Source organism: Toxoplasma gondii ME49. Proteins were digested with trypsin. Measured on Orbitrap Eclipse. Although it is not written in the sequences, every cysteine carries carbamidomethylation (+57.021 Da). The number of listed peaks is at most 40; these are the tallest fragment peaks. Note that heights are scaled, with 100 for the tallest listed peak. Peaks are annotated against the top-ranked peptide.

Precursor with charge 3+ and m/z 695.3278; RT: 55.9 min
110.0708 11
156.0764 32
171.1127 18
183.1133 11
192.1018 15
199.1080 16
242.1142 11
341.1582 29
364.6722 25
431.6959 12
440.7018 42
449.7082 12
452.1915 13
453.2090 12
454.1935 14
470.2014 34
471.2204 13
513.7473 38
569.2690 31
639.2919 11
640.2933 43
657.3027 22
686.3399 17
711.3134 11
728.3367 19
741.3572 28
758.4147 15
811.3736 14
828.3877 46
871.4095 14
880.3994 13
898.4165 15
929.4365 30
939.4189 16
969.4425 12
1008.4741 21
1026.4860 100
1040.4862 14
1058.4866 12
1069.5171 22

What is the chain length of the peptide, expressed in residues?
A total of 20 residues.

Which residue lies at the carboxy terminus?
The residue is histidine (H).

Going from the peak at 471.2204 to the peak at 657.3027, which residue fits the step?
gap=186.0823; residue=tryptophan (W); residue mass=186.0793

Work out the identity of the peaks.
110.0708: immonium H; 156.0764: y1; 171.1127: internal-AV; 199.1080: internal-PT; 341.1582: y3; 452.1915: y4-H2O; 453.2090: b4-H2O; 454.1935: b4-NH3; 470.2014: y4; 471.2204: b4; 513.7473: y10²⁺; 569.2690: y5; 639.2919: b5-H2O; 657.3027: b5; 711.3134: b6-NH3; 728.3367: b6; 741.3572: y7; 811.3736: b7-H2O; 828.3877: y8; 871.4095: y17²⁺; 898.4165: b8-H2O; 929.4365: y9; 969.4425: b9-H2O; 1008.4741: y10-H2O; 1026.4860: y10; 1040.4862: b10-H2O; 1058.4866: b10

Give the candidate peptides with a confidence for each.
QVDQWATSAAPTSTAVEGQH
Match confidence: 99%